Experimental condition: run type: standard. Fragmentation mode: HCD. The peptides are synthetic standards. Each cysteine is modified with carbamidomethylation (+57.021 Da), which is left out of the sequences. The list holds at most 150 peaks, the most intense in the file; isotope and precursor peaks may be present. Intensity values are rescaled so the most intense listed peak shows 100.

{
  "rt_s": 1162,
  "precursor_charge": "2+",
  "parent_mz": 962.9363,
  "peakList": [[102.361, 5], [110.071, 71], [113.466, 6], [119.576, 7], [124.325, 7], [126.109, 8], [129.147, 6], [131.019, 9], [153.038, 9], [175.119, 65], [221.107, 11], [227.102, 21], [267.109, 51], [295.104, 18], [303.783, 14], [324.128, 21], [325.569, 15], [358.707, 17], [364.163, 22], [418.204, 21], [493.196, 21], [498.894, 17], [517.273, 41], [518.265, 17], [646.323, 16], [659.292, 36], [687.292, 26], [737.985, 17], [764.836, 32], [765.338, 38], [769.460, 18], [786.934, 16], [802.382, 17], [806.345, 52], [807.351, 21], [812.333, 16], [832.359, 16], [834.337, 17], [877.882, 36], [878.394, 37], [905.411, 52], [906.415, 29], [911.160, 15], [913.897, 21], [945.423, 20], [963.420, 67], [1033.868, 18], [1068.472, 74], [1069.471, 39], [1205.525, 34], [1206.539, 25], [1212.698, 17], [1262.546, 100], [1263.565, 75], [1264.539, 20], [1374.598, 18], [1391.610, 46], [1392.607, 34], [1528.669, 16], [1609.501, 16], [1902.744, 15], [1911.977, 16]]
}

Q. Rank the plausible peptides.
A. {"VAPEHEGHYVCEVQDR": "confident, 99%"}

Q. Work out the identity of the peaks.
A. 110.07 H immonium; 175.12 y1; 227.10 internal PE; 267.11 internal EH; 324.13 internal HEG; 364.16 internal PEH; 418.20 y3; 517.27 y4; 646.32 y5; 687.29 y11-H2O^2; 764.84 y12^2; 765.34 y12^2 isotope; 806.35 y6; 807.35 y6 isotope; 877.88 y14^2; 905.41 y7; 906.42 y7 isotope; 1068.47 y8; 1069.47 y8 isotope; 1205.53 y9; 1206.54 y9 isotope; 1262.55 y10; 1374.60 y11-NH3; 1391.61 y11; 1392.61 y11 isotope; 1528.67 y12

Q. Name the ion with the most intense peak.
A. The signal at m/z 1262.546 is annotated y10: the last 10 residues (GHYVCEVQDR), charge 1+.

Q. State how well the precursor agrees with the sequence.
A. The deviation from the calculated m/z of 962.9340 is +2.4 ppm.

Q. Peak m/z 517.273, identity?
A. mz=517.273; ion=y4; description=the last 4 residues (VQDR), charge 1+